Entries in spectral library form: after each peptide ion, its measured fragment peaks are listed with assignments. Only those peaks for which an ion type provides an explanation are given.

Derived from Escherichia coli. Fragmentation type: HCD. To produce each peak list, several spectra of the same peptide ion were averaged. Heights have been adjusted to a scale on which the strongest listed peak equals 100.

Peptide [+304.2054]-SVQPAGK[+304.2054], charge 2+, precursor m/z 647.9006
305.212(45) intact tag
364.249(5) a1
392.244(87) b1
451.318(40) y1
463.319(20) a2
473.306(22) b2-H2O
491.316(49) b2
508.340(42) y2
579.378(13) y3
591.374(12) a3
601.367(5) b3-H2O
619.373(88) b3
638.902(6) parent-H2O^2
639.385(11) parent-NH3^2
676.432(100) y4
787.467(33) b5
903.557(12) y6
How sure: almost certain, 99%

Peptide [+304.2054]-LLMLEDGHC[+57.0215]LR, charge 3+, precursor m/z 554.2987
102.056(14) Imm-E
104.054(55) Imm-M
110.072(40) Imm-H
158.094(5) y1-NH3
167.094(6) int GH-CO
175.120(26) y1
195.089(9) int GH
288.204(7) y2
293.152(12) y4^2
305.211(24) intact tag
310.117(4) int DGH
321.661(6) y5^2
355.121(4) int GHC[+57.0215]
390.301(11) a1
418.297(100) b1
431.212(5) y3-NH3
434.692(5) y7-H2O^2
448.237(21) y3
503.387(11) a2
531.381(77) b2
585.298(8) y4
634.430(7) a3
642.319(41) y5
662.423(29) b3
757.346(25) y6
775.510(6) b4
868.376(6) y7-H2O
886.390(23) y7
999.474(15) y8
1130.517(6) y9
How sure: almost certain, 99%

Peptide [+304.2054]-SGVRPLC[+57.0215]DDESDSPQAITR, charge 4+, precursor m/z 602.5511
101.072(27) Imm-Q
102.056(41) Imm-E
133.044(16) Imm-C(cam)
158.094(18) y1-NH3
175.120(80) y1
259.142(30) y2-NH3
276.169(29) y2
297.158(25) int PQA
305.211(35) intact tag
334.692(16) y6-NH3^2
343.206(49) y6^2
352.723(15) b4^2
389.254(31) y3
392.246(13) b1
457.792(26) b6^2
460.292(88) y4
537.807(18) b7^2
571.326(37) y5-NH3
588.351(62) y5
595.323(37) b8^2
652.836(100) b9^2
685.405(83) y6
717.357(36) b10^2
772.439(21) y7
818.385(42) b12^2
How sure: almost certain, 99%

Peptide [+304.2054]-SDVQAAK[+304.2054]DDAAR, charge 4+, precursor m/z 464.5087
101.072(24) Imm-Q
158.093(9) y1-NH3
175.120(38) y1
305.211(26) intact tag
317.195(23) y3
392.244(9) b1
432.222(16) y4
489.261(9) b2-H2O
490.277(9) y6^2
507.272(100) b2
525.798(12) y7^2
547.250(12) y5
561.316(23) y8^2
606.341(14) b3
616.830(11) y9-NH3^2
734.398(9) b4
How sure: almost certain, 99%

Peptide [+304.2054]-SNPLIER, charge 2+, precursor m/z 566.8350
158.093(14) y1-NH3
175.119(100) y1
287.135(11) y2-NH3
304.162(10) y2
305.210(10) intact tag
324.229(6) int PLI
392.242(18) b1
400.220(7) y3-NH3
417.246(8) y3
488.276(8) b2-H2O
506.285(67) b2
557.830(10) parent-H2O^2
558.327(11) parent-NH3^2
603.341(8) b3
610.358(8) y5-NH3
627.384(35) y5
688.428(8) a4
716.423(24) b4
724.401(6) y6-NH3
741.426(18) y6
How sure: almost certain, 99%

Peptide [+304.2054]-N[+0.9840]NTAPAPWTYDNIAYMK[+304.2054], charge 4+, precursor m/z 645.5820
104.054(13) Imm-M
136.076(71) Imm-Y
159.092(16) Imm-W
305.210(36) intact tag
420.238(33) b1
451.317(100) y1
534.279(20) b2
582.359(27) y2
617.323(14) b3-H2O
635.331(26) b3
706.365(28) b4
745.422(26) y3
816.467(17) y4
874.456(22) b6
How sure: highly likely, 95%
Runners-up: [+304.2054]-NN[+0.9840]TAPAPWTYDNIAYMK[+304.2054] - less likely, 5%